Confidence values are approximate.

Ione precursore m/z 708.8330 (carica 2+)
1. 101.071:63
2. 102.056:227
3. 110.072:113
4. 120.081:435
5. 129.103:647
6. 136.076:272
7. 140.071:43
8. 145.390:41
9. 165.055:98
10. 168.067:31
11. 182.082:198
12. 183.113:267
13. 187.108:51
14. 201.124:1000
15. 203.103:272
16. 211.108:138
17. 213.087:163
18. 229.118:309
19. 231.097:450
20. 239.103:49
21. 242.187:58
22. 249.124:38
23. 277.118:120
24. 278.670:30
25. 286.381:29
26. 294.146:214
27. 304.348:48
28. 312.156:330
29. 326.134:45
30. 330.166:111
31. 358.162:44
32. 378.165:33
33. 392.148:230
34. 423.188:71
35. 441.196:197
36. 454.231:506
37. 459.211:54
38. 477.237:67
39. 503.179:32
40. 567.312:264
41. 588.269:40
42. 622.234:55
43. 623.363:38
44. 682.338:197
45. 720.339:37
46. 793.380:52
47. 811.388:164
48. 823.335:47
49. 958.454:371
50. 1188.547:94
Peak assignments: y_1+ +Y (182.082), y_2+ +G (239.103), y_3+ +S (326.134), y_4+ +K (454.231), y_5+ +I (567.312), y_6+ +D (682.338), y_7+ +E (811.388), y_8+ +F (958.454), y_10+ +TE (1188.547), b_2+ +EV (229.118), b_3+ +T (330.166), b_4+ +E (459.211), y_7-H2O+ (793.380), b_2-H2O+ (211.108), b_3-H2O+ (312.156), b_4-H2O+ (441.196), b_5-H2O+ (588.269), a_1+ (102.056), a_2+ (201.124), int. TE-CO (203.103), int. TE-H2O (213.087), int. TE (231.097), int. IK (242.187), int. EF-CO (249.124), int. EF (277.118), int. EDI (358.162), int. TEF (378.165), int. FED (392.148), int. VTEF (477.237), immonium F (120.081), immonium Y (136.076)
Peptide matches:
#1 EVTEFEDIKSGY (99%)
Modifications: none
Chemical formula: C63H93N13O24
Theoretical neutral mass: 1415.6456 Da
Precursor mass error: +4.1 ppm
Intensity explained: 77%
Bond coverage: 10 of 11
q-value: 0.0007
Observed mass: 1415.651 Da

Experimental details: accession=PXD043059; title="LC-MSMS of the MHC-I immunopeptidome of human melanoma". The origin of the sample is Homo sapiens. Sample conditions: extract: MHC class I immunoprecipitated peptides. Digestion: none; peptides measured without protease treatment. Mass spectrometer used: orbitrap.